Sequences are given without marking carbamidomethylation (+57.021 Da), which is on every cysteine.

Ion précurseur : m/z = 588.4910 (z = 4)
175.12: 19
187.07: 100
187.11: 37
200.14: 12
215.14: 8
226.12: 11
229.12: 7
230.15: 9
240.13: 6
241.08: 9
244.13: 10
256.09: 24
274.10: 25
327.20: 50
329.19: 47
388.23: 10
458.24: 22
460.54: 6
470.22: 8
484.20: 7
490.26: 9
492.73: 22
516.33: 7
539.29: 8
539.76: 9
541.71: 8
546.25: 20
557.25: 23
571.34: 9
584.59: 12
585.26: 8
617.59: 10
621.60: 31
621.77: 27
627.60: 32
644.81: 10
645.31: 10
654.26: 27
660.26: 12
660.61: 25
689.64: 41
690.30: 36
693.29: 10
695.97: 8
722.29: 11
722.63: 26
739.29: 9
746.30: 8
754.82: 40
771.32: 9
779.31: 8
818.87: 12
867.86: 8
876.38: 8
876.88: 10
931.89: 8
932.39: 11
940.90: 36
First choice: GESVEDKEHEEGRDS[Phospho]EEGPR, 0.99
Mods: phosphorylation on S15
Calculated mass: 2349.9347 Da
Cleavages seen: 9 of 19
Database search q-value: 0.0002
Measured neutral mass: 2349.935 Da
Order taken from the database: G1-E2, E5-D6, K7-E8, H9-E11, G12-E16, G18-P19
Fragment matches: 175.12 is y1 | 329.19 is y3 | 458.24 is y4 | 541.71 is y9^2 | 739.29 is y12^2 | 867.86 is y14^2 | 660.26 is y16^3 | 693.29 is y17^3 | 722.29 is y18^3 | 187.07 is b2 | 274.10 is b3 | 771.32 is y7-H3PO4 | 492.73 is y9-H3PO4^2 | 557.25 is y10-H3PO4^2 | 621.77 is y11-H3PO4^2 | 690.30 is y12-H3PO4^2 | 754.82 is y13-H3PO4^2 | 818.87 is y14-H3PO4^2 | 876.38 is y15-H3PO4^2 | 940.90 is y16-H3PO4^2 | 256.09 is b3-H2O | 484.20 is b5-H2O | 187.11 is SV internal | 229.12 is VE internal | 244.13 is DK internal | 722.63 is y18^3+i | 876.88 is y15-H3PO4^2+i

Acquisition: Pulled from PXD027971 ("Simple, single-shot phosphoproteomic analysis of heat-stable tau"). The study's record names Macaca mulatta and Rattus norvegicus. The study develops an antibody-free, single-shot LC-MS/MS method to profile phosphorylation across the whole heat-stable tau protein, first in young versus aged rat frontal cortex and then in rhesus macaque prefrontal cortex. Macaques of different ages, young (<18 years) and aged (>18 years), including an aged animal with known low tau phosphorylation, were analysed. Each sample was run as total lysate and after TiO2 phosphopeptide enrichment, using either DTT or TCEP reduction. The sample: material: dorsolateral prefrontal cortex; time: 7 years of age; age group: young; extract: heat-stable fraction, TiO2 phosphopeptide enrichment. Proteins were subjected to digestion with trypsin. Spectra were acquired on Q Exactive.